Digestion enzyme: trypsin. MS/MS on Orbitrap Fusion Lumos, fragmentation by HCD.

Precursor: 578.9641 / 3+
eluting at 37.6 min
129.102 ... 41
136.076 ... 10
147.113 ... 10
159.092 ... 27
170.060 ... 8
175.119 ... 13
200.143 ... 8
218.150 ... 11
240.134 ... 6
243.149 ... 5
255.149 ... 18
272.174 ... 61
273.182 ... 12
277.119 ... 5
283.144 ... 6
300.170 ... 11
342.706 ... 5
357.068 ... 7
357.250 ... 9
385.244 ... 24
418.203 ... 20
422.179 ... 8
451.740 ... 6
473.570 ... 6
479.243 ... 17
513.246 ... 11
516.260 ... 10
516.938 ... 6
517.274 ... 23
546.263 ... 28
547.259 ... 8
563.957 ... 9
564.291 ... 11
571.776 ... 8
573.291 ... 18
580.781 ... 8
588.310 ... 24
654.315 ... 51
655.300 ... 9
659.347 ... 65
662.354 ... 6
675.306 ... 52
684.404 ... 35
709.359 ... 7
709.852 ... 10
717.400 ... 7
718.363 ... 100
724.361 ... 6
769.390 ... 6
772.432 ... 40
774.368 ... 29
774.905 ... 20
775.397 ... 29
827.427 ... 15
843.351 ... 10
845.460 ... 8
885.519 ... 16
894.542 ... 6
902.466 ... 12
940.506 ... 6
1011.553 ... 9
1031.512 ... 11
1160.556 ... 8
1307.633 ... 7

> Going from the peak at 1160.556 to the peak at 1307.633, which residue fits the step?
Gap: 147.077 | Match: phenylalanine (F) | Residue mass: 147.068

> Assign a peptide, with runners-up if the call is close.
WIKFEEKVEQGGER [99%]

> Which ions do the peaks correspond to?
159.092: immonium W, 175.119: y1, 272.174: a2, 277.119: int(FE), 300.170: b2, 418.203: y4, 451.740: y8²⁺, 479.243: y12³⁺, 516.260: y9²⁺, 516.938: y13³⁺, 546.263: y5, 571.776: y10-H2O²⁺, 573.291: prec-NH3³⁺, 580.781: y10²⁺, 654.315: y11²⁺, 659.347: b10²⁺, 675.306: y6, 709.359: y12-H2O²⁺, 709.852: y12-NH3²⁺, 718.363: y12²⁺, 774.368: y7, 774.905: y13²⁺, 902.466: y8, 1031.512: y9, 1160.556: y10, 1307.633: y11
Probable co-eluting peptide: TGLLIAAGGGGAAK [z=2] - 147.113: y1, 218.150: y2, 385.244: b4, 517.274: y7, 588.310: y8, 772.432: y10, 885.519: y11